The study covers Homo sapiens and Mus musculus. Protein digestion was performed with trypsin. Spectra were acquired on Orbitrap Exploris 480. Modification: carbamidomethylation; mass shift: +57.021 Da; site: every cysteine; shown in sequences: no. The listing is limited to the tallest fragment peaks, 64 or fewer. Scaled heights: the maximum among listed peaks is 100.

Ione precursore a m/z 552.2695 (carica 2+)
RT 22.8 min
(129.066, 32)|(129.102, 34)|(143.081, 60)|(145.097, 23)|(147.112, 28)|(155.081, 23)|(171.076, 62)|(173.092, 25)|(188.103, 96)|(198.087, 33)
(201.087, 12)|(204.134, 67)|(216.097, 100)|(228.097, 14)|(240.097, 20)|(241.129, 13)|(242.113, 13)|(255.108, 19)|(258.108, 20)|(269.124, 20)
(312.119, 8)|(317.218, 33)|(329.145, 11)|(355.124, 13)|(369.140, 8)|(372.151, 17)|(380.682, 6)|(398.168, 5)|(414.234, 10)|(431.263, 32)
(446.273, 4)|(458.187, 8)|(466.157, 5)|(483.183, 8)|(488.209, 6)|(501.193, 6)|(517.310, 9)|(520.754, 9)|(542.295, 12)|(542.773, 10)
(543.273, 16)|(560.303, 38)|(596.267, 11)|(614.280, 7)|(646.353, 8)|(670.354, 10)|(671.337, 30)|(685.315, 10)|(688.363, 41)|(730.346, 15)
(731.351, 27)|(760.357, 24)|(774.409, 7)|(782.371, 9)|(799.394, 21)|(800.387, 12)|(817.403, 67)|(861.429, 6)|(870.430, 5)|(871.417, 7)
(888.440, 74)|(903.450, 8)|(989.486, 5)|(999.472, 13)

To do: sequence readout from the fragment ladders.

In neutral form, the 2+ precursor at m/z 552.2695 has a mass of 1102.524 Da.

From the C-terminus, the y series, with water plus one proton (19.018) as its origin:
y1 147.112: +128.094 = K
y2 204.134: +57.022 = G
y3 317.218: +113.084 = L/I
y4 431.263: +114.045 = N
y5 560.303: +129.040 = E
y6 688.363: +128.060 = Q
y7 817.403: +129.040 = E
y8 888.440: +71.037 = A
y9 989.486: +101.046 = T
Spacing between the final y ion and MH+: 114.05 = N

The matching peptide is NTAEQENLGK; 1102.525 Da is its calculated mass. Telling L from I takes more than these masses.

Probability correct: 0.99
Explained peaks: 147.112 y(1)+ | 204.134 y(2)+ | 317.218 y(3)+ | 431.263 y(4)+ | 560.303 y(5)+ | 688.363 y(6)+ | 817.403 y(7)+ | 888.440 y(8)+ | 989.486 y(9)+ | 216.097 b(2)+ | 129.102 y(1)-H2O+ | 414.234 y(4)-NH3+ | 542.295 y(5)-H2O+ | 670.354 y(6)-H2O+ | 671.337 y(6)-NH3+ | 799.394 y(7)-H2O+ | 870.430 y(8)-H2O+ | 871.417 y(8)-NH3+ | 198.087 b(2)-H2O+ | 269.124 b(3)-H2O+ | 398.168 b(4)-H2O+ | 188.103 a(2)+ | 145.097 internal TA-CO | 155.081 internal TA-H2O | 173.092 internal TA | 201.087 internal AE | 240.097 internal EQ-H2O | 258.108 internal EQ | 329.145 internal AEQ | 372.151 internal QEN | 458.187 internal AEQE | 501.193 internal EQEN